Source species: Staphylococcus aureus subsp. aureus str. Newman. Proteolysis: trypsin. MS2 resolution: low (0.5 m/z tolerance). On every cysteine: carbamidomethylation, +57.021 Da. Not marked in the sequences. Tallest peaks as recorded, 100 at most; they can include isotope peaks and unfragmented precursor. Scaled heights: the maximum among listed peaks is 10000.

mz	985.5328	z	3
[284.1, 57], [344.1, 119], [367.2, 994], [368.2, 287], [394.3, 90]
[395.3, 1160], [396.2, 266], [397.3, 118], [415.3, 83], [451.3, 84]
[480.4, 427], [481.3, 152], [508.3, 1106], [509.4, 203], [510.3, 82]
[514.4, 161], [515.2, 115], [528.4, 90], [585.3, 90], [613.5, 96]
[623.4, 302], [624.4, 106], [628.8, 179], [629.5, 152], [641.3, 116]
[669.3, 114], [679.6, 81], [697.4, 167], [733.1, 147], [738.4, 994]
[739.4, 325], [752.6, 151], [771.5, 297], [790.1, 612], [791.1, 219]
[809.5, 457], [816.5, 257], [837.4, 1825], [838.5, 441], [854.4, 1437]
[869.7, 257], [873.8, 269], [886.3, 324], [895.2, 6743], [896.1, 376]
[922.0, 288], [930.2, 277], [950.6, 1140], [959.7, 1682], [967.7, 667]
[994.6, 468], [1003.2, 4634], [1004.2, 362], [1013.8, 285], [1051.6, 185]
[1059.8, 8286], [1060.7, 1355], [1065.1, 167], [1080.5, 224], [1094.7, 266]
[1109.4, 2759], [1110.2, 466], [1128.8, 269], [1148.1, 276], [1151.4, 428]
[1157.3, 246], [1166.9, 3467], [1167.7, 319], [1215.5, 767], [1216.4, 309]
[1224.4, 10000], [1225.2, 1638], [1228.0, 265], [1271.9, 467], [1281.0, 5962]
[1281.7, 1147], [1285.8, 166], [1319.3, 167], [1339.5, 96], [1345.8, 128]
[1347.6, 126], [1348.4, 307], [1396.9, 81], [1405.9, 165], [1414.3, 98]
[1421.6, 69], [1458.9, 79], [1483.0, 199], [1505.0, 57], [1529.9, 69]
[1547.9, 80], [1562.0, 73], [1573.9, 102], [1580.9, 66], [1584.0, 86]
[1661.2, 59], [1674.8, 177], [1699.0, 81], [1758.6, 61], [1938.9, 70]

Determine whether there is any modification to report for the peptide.
Affirmative: cyclisation to pyroglutamate on the N-terminus.

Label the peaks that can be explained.
y23++ at 1224.4, y20++ at 1059.8, y17++ at 895.2, y24++ at 1281.0, y19++ at 1003.2, y22++ at 1166.9, y21++ at 1109.4, b8 at 837.4, y18++ at 959.7, y24+++ at 854.4, b4 at 395.3, b9 at 950.6, b5 at 508.3, a4 at 367.2, b7 at 738.4, y15++ at 790.1, y24-H2O++ at 1271.9, a8 at 809.5, b8 isotope at 838.5, a5 at 480.4, b7 isotope at 739.4, b26++ at 1348.4, b6 at 623.4, y7 at 771.5, y9 at 1013.8, y10 at 1128.8, b4 isotope at 396.2, y23+++ at 816.5, b5 isotope at 509.4, b6 isotope at 624.4

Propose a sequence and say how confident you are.
(-17.03)-QLGIIDDVISEPLGGAHKDIEQQALAIK
Match probability: 99%

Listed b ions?
b4, b5, b6, b7, b8, b9 and b26.

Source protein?
Acetyl-coenzyme A carboxylase carboxyl transferase subunit alpha (accA, A6QHN4), residues 253 to 280.